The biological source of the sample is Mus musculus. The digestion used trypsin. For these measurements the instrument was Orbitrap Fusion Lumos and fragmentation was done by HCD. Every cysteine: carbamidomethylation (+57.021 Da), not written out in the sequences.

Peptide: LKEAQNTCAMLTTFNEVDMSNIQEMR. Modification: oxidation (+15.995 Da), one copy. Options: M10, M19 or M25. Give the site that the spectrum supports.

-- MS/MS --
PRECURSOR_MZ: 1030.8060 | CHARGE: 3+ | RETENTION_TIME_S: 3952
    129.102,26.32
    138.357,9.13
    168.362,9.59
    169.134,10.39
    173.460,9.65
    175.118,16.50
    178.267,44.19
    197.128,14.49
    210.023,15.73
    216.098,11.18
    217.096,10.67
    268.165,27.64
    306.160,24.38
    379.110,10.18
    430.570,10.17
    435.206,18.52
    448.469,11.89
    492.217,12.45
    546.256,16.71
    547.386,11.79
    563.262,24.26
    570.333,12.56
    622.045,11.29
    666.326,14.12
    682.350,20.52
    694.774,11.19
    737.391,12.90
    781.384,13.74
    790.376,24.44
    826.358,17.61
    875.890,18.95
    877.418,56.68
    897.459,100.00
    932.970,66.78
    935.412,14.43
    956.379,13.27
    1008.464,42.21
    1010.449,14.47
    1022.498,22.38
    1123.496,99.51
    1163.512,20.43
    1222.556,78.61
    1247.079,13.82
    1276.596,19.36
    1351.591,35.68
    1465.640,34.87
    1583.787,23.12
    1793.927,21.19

Putting the modification on M10 matches y8 at 1008.464, y9 at 1123.496 and y10 at 1222.556; putting it on M19 does not. Localization to M10 is in line with y7 at 877.418, y9 at 1123.496 and y10 at 1222.556; localization to M25 is not. The modified site is M10, giving LKEAQNTCAM[Oxidation]LTTFNEVDMSNIQEMR.

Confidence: high, 99%
Identified fragments: y1 175.118, y2 306.160, y3 435.206, y4 563.262, y6 790.376, y7 877.418, y8 1008.464, y9 1123.496, y10 1222.556, y11 1351.591, y12 1465.640, b5 570.333, b10 1163.512, b11 1276.596, int. NT 216.098, int. CAM[Oxidation] 379.110